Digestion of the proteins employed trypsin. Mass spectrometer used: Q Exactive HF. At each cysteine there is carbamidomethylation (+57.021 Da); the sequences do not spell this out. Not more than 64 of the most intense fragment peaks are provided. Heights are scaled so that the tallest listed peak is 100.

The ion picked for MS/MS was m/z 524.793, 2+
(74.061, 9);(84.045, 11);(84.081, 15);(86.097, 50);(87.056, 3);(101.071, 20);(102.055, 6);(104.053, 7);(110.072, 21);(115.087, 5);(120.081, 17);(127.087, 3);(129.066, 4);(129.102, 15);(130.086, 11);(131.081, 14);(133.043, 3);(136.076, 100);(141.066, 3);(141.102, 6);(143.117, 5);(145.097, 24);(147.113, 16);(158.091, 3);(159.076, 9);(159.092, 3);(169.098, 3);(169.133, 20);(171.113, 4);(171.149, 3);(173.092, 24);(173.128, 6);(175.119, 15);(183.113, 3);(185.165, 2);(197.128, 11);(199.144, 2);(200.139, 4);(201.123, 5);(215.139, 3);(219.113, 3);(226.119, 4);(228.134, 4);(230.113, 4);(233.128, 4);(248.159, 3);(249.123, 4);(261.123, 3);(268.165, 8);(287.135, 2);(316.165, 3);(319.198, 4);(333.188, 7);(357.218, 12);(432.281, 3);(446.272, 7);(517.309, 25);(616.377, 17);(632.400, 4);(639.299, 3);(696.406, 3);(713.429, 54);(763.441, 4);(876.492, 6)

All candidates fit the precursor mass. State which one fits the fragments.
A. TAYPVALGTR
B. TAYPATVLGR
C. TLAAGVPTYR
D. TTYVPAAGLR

A fits best. b and y ions matched in the spectrum: 9 for A, 6 for B, 3 for C and 1 for D.

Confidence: 0.99
Fragment annotation: immonium Y (136.08); y7 (713.43); immonium L/I (86.10); y5 (517.31); b2 (173.09); a2 (145.10); PV-28 internal (169.13); y6 (616.38); y1 (175.12); GT-28 internal (131.08); y7(2+) (357.22); PV internal (197.13); a1 (74.06); GT internal (159.08); PVA internal (268.17); y4 (446.27); y3 (333.19); y8 (876.49); VA-28 internal (143.12); VA internal (171.11); YP-28 internal (233.13); YP internal (261.12); y1-17 (158.09); GT-18 internal (141.07); y7-17 (696.41)